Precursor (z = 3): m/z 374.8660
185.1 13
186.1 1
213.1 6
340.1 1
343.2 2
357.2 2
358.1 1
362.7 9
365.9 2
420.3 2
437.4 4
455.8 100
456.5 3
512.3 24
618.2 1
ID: VIADYEERK
Estimated confidence: 98%
Modified residues: none | Precursor mass error: +4.0 ppm | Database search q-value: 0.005
Peak identities:
mz,ion
362.7,y5++
455.8,y7++
512.3,y8++
213.1,b2
185.1,a2

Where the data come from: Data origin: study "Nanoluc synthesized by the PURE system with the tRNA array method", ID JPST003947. Experimental condition: material: in vitro translated Nanoluc protein. The peptides come from proteins digested with trypsin. These are CID spectra acquired on LTQ Orbitrap Velos. Fragment m/z values are accurate only to about 0.5.